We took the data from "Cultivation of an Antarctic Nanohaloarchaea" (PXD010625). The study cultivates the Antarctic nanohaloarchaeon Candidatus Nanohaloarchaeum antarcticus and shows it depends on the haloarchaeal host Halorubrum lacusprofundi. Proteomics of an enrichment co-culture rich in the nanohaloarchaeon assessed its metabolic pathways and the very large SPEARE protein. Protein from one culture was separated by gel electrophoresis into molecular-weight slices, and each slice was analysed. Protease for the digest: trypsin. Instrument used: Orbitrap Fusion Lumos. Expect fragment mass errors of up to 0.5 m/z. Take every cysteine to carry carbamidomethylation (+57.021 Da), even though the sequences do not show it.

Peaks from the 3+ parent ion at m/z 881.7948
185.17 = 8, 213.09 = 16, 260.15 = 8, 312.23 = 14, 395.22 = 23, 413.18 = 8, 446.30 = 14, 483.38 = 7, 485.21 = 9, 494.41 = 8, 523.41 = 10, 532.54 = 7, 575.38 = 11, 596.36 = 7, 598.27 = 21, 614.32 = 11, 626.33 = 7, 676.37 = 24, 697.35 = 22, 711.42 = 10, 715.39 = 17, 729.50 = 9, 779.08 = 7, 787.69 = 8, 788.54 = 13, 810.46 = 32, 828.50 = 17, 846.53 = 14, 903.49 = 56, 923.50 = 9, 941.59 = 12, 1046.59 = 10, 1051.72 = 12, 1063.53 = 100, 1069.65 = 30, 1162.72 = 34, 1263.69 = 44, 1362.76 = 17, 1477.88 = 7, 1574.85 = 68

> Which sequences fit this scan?
LVDSGAATILQPDVTVCGGITEWLK
Confidence: 0.99
Other contenders: none in contention

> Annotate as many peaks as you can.
185.17,a2
213.09,b2
260.15,y2
395.22,y6^2
446.30,y3
532.54,y9^2
575.38,y4
596.36,b7-18
614.32,b7
676.37,y5
697.35,b8-18
715.39,b8
779.08,y14-18^2
810.46,b9-18
828.50,b9
846.53,y7
903.49,y8
923.50,b10-18
941.59,b10
1046.59,y9-17
1063.53,y9
1069.65,b11
1162.72,y10
1263.69,y11
1362.76,y12
1477.88,y13
1574.85,y14

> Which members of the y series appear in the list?
y2, y3, y4, y5, y6, y7, y8, y9, y10, y11, y12, y13 and y14.